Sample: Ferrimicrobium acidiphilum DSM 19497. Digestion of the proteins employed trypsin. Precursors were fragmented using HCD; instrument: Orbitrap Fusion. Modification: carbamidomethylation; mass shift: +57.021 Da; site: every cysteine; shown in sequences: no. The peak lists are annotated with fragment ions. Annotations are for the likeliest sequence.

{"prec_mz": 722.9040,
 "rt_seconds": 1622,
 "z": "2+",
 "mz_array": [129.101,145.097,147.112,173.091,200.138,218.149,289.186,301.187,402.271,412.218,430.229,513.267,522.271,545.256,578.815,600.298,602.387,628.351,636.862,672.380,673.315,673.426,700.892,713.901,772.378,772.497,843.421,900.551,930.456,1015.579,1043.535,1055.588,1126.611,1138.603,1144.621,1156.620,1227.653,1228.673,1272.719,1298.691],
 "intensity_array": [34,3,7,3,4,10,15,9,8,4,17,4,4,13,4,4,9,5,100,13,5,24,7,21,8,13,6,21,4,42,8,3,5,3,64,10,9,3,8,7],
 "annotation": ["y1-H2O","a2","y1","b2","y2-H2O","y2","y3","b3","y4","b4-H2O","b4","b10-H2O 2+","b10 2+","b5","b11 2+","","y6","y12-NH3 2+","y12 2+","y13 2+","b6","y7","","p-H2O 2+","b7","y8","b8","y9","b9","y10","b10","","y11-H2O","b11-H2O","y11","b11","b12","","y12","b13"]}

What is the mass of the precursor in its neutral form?
A neutral mass of 1443.793 Da follows from (m/z − 1.00728) × 2.

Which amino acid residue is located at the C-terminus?
Lysine [K].

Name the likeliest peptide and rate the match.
{"TAKEN[+0.9840]QVASLLAAK": "99%"}

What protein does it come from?
Protein-export membrane protein SecF (secF, A0A0D8FY72), residues 137 to 150.

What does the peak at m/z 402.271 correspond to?
The ion observed at m/z 402.271 is y4. It represents the last 4 residues (LAAK), charge 1+.